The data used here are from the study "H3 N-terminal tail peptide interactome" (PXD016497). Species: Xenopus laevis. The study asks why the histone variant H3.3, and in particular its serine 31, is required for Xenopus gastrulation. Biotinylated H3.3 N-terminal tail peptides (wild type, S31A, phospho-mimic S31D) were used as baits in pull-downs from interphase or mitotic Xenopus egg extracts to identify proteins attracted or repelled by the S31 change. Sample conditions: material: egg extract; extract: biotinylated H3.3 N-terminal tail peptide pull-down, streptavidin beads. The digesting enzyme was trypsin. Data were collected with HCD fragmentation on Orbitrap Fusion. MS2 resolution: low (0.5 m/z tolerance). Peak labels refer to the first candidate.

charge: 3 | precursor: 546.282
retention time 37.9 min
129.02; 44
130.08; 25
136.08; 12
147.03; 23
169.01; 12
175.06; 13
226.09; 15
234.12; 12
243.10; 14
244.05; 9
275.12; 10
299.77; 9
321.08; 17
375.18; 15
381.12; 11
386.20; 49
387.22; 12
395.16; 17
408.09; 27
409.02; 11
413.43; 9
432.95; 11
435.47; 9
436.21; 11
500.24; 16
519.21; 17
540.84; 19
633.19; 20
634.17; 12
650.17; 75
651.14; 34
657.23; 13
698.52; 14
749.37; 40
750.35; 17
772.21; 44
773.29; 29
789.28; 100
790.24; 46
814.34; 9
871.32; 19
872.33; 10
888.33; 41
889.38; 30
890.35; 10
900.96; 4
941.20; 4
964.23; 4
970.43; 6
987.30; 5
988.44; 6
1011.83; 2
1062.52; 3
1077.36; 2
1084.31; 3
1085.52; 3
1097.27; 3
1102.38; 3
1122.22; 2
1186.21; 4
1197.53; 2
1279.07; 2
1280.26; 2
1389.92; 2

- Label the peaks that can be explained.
  y1	147.03
y2	234.12
y3	321.08
y4	408.09
y6	650.17
y7	749.37
y7++	375.18
y12++	698.52
b6	789.28
b6++	395.16
b7	888.33
b8	987.30
y1-H2O	129.02
y5-NH3	519.21
y6-NH3	633.19
b3-NH3	381.12
b5-NH3	657.23
b6-NH3	772.21
b7-NH3	871.32
b8-NH3	970.43
b7-NH3++ or b7-H2O++	436.21
y6 isotope	651.14
y7 isotope	750.35
b6 isotope	790.24
b7-NH3 isotope	872.33
b7 isotope	889.38

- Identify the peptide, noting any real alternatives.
  QLRFEDVVNQSSSK
P(correct): 0.99